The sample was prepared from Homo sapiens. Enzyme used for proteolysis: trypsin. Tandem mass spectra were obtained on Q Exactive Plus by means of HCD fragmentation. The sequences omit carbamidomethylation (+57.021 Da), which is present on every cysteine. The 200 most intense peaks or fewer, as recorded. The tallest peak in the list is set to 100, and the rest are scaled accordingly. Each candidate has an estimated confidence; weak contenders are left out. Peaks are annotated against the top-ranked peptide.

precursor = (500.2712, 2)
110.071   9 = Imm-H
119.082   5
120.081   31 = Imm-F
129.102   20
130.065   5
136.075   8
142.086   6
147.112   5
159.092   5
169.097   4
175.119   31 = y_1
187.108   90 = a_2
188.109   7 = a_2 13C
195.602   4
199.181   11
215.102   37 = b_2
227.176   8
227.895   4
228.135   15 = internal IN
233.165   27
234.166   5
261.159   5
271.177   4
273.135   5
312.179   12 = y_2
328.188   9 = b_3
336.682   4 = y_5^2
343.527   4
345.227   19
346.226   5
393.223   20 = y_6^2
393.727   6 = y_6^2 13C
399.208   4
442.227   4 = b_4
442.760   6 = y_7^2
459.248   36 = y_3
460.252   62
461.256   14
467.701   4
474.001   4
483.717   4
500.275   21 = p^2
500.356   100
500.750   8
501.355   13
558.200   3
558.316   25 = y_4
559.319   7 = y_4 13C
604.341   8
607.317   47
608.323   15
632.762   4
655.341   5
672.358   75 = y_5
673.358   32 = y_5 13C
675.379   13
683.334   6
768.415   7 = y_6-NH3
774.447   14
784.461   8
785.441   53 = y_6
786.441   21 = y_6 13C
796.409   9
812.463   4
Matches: {"DVINVFHR": "confident"}
Modifications: none; Molecular formula: C45H70N14O12; Calculated mass: 998.5298 Da; Precursor error: -1.9 ppm; Matched intensity: 52%; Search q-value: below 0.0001; Measured neutral mass: 998.528 Da; Order taken from the database: none